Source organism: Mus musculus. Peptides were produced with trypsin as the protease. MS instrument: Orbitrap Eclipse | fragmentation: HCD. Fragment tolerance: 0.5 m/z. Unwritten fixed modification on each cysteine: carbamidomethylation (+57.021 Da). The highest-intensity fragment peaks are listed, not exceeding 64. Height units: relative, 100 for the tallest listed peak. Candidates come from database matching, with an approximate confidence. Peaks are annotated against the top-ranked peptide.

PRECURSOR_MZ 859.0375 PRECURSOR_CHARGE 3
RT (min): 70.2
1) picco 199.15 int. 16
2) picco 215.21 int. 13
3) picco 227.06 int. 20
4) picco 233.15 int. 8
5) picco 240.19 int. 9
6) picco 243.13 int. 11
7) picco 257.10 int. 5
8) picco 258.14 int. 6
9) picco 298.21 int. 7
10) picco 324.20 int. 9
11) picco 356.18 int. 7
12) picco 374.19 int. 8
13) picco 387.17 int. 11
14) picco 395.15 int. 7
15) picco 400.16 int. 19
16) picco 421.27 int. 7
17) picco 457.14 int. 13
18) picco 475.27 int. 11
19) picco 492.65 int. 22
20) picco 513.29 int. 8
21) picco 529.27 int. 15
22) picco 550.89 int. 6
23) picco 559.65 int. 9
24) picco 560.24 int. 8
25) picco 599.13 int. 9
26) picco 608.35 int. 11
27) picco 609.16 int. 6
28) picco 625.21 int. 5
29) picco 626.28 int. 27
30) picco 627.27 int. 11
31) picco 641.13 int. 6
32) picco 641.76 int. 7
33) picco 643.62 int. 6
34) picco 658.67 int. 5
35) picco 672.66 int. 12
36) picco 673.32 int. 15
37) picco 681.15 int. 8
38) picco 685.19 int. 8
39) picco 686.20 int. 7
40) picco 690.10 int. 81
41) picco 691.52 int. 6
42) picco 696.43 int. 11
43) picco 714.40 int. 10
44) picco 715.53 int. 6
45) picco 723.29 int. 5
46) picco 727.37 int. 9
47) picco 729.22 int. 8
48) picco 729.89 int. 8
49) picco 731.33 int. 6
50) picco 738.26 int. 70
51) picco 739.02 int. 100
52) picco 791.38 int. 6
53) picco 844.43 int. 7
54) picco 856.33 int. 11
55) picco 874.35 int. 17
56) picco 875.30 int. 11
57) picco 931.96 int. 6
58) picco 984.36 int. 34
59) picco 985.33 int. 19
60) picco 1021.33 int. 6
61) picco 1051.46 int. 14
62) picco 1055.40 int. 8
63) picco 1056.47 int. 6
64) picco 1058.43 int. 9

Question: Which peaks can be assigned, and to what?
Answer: 513.29: y4; 257.10: y4^2+; 685.19: y6 +GD; 984.36: y9 +PSD; 492.65: y9^2+; 1055.40: y10 +A; 690.10: y13^2+ +PPE; 738.26: y14^2+ +P; 243.13: b2 +EL; 374.19: b3 +M; 475.27: b4 +T; 714.40: b7 +PAA; 874.35: b8 +C; 356.18: b3-18; 457.14: b4-18; 625.21: b6-18; 856.33: b8-18; 215.21: a2; 696.43: b13^2+ or b7-18; 715.53: b7 13C; 875.30: b8 13C; 985.33: y9 13C; 1056.47: y10 13C

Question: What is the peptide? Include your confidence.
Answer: ELMTPAACPEPPPEAPSDGDHDEL (prob. 99%)